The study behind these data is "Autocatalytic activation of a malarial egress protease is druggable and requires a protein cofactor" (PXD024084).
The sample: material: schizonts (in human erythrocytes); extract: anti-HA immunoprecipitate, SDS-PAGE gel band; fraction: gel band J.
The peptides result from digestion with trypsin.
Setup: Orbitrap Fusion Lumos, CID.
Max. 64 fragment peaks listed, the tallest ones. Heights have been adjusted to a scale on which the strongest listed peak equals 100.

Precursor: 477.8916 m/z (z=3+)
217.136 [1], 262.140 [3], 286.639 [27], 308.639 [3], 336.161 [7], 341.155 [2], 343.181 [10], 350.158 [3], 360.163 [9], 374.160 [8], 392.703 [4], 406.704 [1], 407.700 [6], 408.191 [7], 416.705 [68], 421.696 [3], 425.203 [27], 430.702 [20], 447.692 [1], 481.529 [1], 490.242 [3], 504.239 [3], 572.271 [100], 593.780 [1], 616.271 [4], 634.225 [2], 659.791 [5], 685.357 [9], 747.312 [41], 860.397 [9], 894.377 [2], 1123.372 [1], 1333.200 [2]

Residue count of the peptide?
Number of residues: 11.

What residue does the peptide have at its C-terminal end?
K = lysine.

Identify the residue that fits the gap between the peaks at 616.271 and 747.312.
Between the peaks lies a gap of 131.041, matching methionine (M), for which the residue mass is 131.040.

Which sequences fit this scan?
LSHYDMIFYDK, 99%

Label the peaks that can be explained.
262.14: y2, 286.64: y4++, 308.64: b5++, 343.18: y5++, 374.16: b6++, 421.70: b7-H2O++, 425.20: y3, 430.70: b7++, 504.24: b8++, 572.27: y4, 616.27: b5, 659.79: y10++, 685.36: y5, 747.31: b6, 860.40: b7

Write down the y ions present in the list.
y2, y3, y4, y5 and y10.

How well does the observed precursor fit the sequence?
The calculated value is m/z 477.8920, and the resulting error is -0.7 ppm.

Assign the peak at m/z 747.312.
At m/z 747.312: b6, corresponding to the first 6 residues (LSHYDM), charge 1+.